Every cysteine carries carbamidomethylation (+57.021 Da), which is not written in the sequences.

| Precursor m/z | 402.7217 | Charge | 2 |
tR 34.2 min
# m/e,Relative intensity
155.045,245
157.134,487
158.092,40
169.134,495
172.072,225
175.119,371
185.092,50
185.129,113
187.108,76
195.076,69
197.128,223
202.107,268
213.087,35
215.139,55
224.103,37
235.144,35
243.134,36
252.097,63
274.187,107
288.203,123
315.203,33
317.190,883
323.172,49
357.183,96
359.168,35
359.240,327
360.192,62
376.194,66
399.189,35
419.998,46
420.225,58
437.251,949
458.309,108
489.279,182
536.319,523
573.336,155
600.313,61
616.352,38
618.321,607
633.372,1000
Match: GNPVYVR
Confidence in the match: 99%
Modified residues: none
Molecular formula: C36H57N11O10
Intensity explained: 62%
Bonds covered: 5 of 6
Taxon: Aquifex aeolicus
Observed mass: 803.429 Da
Identified fragments: y5 at 633.372, y3 at 437.251, y5++ at 317.190, y4 at 536.319, int PV-CO at 169.134, y1 at 175.119, b2-NH3 at 155.045, b2 at 172.072, int PV at 197.128, y2 at 274.187, b3-NH3 at 252.097, int PVY at 360.192, y3-NH3 at 420.225, y1-NH3 at 158.092

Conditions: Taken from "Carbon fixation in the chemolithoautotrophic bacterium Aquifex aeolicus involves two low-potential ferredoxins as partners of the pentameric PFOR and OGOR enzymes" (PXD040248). Taxon: Aquifex aeolicus. Sample conditions: strain: VF5; material: cells; medium: SME mineral medium with thiosulfate under H2/CO2; time: late exponential phase; extract: total protein extract (5% SDS), S-Trap digestion. Cleaved with trypsin. Which instrument and fragmentation? Q Exactive and HCD.